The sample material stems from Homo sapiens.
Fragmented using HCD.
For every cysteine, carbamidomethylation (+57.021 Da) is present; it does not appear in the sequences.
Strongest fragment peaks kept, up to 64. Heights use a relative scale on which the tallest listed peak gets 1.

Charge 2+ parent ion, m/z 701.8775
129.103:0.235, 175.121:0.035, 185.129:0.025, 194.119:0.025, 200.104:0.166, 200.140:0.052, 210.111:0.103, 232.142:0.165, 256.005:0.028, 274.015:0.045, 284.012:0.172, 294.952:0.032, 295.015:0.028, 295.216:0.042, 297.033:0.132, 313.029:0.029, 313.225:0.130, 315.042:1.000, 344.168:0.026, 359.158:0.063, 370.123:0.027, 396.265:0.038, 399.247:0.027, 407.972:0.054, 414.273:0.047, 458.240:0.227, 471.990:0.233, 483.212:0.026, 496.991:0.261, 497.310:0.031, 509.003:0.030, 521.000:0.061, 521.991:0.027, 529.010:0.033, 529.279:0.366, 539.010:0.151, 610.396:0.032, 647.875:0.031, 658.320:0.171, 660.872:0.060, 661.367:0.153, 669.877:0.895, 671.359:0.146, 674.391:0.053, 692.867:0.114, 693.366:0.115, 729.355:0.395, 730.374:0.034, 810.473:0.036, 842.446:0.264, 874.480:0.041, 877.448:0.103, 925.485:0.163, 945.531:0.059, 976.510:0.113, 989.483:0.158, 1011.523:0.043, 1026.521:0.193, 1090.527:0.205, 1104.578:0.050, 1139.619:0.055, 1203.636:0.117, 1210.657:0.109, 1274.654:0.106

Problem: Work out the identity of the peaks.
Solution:
y1: 175.121
b2: 200.140
y2: 232.142
b3-H2O: 295.216
b3: 313.225
b4-H2O: 396.265
b4: 414.273
y4: 458.240
b5-CH4SO: 497.310
y5: 529.279
b6-CH4SO: 610.396
y6: 658.320
p-CH4SO++: 669.877
b6: 674.391
p-H2O++: 692.867
p-NH3++: 693.366
y7: 729.355
b8-CH4SO: 810.473
y8: 842.446
b8: 874.480
y9-CH4SO: 925.485
b9: 945.531
y9: 989.483
y10: 1090.527
y11-CH4SO: 1139.619
y12-CH4SO: 1210.657
y12: 1274.654

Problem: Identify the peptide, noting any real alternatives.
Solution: KALTM[+15.9949]LAEAPEGR
ID confidence: secure, 99%